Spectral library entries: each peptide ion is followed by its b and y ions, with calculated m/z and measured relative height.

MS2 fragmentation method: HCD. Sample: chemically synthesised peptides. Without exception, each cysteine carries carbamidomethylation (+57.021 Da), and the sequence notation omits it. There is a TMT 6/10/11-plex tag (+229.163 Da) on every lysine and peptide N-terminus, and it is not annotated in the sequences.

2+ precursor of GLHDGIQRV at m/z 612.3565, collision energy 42
118.086 : 2 [y1]
274.187 : 6 [y2]
287.192 : 29 [b1]
326.684 : 30 [b4^2]
355.195 : 63 [b5^2]
400.276 : 37 [b2]
402.246 : 5 [y3]
411.737 : 6 [b6^2]
412.722 : 4 [y7^2]
475.766 : 8 [b7^2]
537.335 : 20 [b3]
553.817 : 7 [b8^2]
572.352 : 100 [y5]
652.362 : 60 [b4]
687.378 : 11 [y6]
709.383 : 27 [b5]
822.467 : 14 [b6]
824.437 : 8 [y7]
937.521 : 4 [y8]
950.526 : 9 [b7]

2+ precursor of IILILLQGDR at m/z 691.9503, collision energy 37
175.119 : 100 [y1]
290.146 : 6 [y2]
343.254 : 89 [b1]
347.167 : 9 [y3]
456.338 : 68 [b2]
475.226 : 9 [y4]
569.422 : 96 [b3]
588.310 : 9 [y5]
682.506 : 72 [b4]
701.394 : 17 [y6]

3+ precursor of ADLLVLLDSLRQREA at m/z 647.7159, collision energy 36
301.207 : 3 [b1]
375.199 : 3 [y3]
416.234 : 20 [b2]
430.241 : 100 [y7^2]
487.754 : 3 [y8^2]
503.257 : 7 [y4]
529.318 : 20 [b3]
642.402 : 53 [b4]
719.945 : 3 [b11^2]
741.471 : 43 [b5]
763.457 : 13 [y13^2]
820.970 : 3 [y14^2]
854.555 : 17 [b6]
859.474 : 3 [y7]
1082.666 : 10 [b8]

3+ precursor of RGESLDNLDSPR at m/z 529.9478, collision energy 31
175.119 : 7 [y1]
193.639 : 1 [b1^2]
272.172 : 5 [y2]
286.671 : 5 [b3^2]
330.187 : 4 [b4^2]
359.204 : 46 [y3]
386.729 : 4 [b5^2]
444.243 : 67 [b6^2]
474.231 : 12 [y4]
501.264 : 17 [b7^2]
557.806 : 8 [b8^2]
587.315 : 7 [y5]
615.320 : 100 [b9^2]
658.836 : 14 [b10^2]
701.358 : 28 [y6]
707.362 : 3 [b11^2]
816.385 : 7 [y7]
887.478 : 2 [b6]
1001.521 : 2 [b7]
1016.501 : 3 [y9]

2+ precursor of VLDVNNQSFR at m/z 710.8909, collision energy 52
175.119 : 56 [y1]
322.187 : 10 [y2]
329.239 : 60 [b1]
409.219 : 5 [y3]
442.323 : 20 [b2]
537.278 : 2 [y4]
557.350 : 100 [b3]
651.321 : 2 [y5]
656.418 : 8 [b4]
770.461 : 6 [b5]
864.432 : 4 [y7]
884.504 : 1 [b6]

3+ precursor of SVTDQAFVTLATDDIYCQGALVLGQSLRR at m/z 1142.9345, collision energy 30
175.119 : 17 [y1]
317.202 : 9 [b1]
416.271 : 13 [b2]
517.318 : 9 [b3]
632.345 : 43 [b4]
760.404 : 9 [b5]
810.936 : 9 [y14^2]
831.441 : 17 [b6]
867.478 : 100 [y15^2]
924.991 : 78 [y16^2]
978.509 : 13 [b7]
982.505 : 9 [y17^2]
1068.547 : 9 [y19^2]
1077.578 : 26 [b8]
1175.613 : 9 [y21^2]
1178.625 : 9 [b9]
1225.147 : 9 [y22^2]
1291.710 : 9 [b10]
1298.681 : 13 [y23^2]
1334.200 : 9 [y24^2]
1362.747 : 9 [b11]
1398.229 : 43 [y25^2]
1455.743 : 4 [y26^2]
1506.266 : 13 [y27^2]
1555.801 : 9 [y28^2]
1578.821 : 13 [b13]
1626.842 : 9 [b28^2]
1693.848 : 22 [b14]

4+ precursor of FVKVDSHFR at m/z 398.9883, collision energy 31
175.119 : 10 [y1]
230.127 : 34 [y3^2]
273.643 : 53 [y4^2]
322.187 : 50 [y2]
331.156 : 2 [y5^2]
377.239 : 18 [b1]
417.286 : 74 [b3^2]
459.246 : 14 [y3]
466.820 : 11 [b4^2]
473.611 : 2 [b8^3]
476.307 : 5 [b2]
524.334 : 100 [b5^2]
546.278 : 14 [y4]
559.319 : 6 [y7^2]
567.850 : 19 [b6^2]
608.854 : 3 [y8^2]
661.305 : 14 [y5]
760.374 : 3 [y6]

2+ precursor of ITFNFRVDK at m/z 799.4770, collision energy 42
343.254 : 100 [b1]
376.276 : 88 [y1]
444.302 : 69 [b2]
491.303 : 20 [y2]
504.795 : 4 [b6^2]
554.329 : 9 [b7^2]
590.371 : 15 [y3]
591.370 : 32 [b3]
705.413 : 58 [b4]
852.482 : 21 [b5]
1008.583 : 7 [b6]
1107.651 : 6 [b7]
1222.678 : 15 [b8]

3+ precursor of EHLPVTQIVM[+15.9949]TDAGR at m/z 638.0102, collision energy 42
175.119 : 16 [y1]
232.140 : 3 [y2]
248.639 : 9 [b2^2]
303.178 : 47 [y3]
305.182 : 17 [b3^2]
353.708 : 19 [b4^2]
359.213 : 34 [b1]
403.242 : 10 [b5^2]
418.204 : 7 [y4]
453.766 : 3 [b6^2]
496.272 : 100 [b2]
517.795 : 3 [b7^2]
519.252 : 12 [y5]
574.337 : 2 [b8^2]
609.356 : 83 [b3]
666.288 : 6 [y6]
706.409 : 3 [b4]
765.356 : 5 [y7]
805.477 : 4 [b5]
878.440 : 2 [y8]
906.525 : 1 [b6]
1107.546 : 1 [y10]

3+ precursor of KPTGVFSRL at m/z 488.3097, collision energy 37
132.102 : 7 [y1]
288.203 : 5 [y2]
294.218 : 100 [b1^2]
342.744 : 4 [b2^2]
375.235 : 5 [y3]
393.268 : 12 [b3^2]
421.779 : 39 [b4^2]
438.751 : 4 [y8^2]
471.313 : 91 [b5^2]
522.303 : 14 [y4]
544.847 : 56 [b6^2]
587.428 : 23 [b1]
588.363 : 33 [b7^2]
621.372 : 3 [y5]
678.393 : 19 [y6]
779.441 : 17 [y7]
876.494 : 99 [y8]
941.618 : 3 [b5]

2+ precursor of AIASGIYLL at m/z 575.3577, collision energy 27
132.102 : 3 [y1]
245.186 : 24 [y2]
408.249 : 2 [y3]
414.291 : 2 [b2]
485.328 : 2 [b3]
572.361 : 2 [b4]
629.382 : 23 [b5]
742.466 : 100 [b6]
905.529 : 93 [b7]
1018.613 : 6 [b8]

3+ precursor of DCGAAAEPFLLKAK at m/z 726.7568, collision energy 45
345.197 : 47 [b1]
376.276 : 38 [y1]
402.789 : 5 [y3^2]
447.313 : 47 [y2]
459.331 : 6 [y4^2]
505.228 : 19 [b2]
515.873 : 5 [y5^2]
562.249 : 39 [b3]
589.407 : 2 [y6^2]
633.286 : 84 [b4]
637.934 : 12 [y7^2]
704.323 : 100 [b5]
775.361 : 68 [b6]
804.571 : 17 [y3]
866.479 : 2 [b12^2]
904.403 : 78 [b7]
917.655 : 14 [y4]
1001.456 : 6 [b8]
1030.739 : 6 [y5]
1148.524 : 11 [b9]
1177.807 : 3 [y6]
1261.608 : 5 [b10]
1274.860 : 8 [y7]
1374.693 : 2 [b11]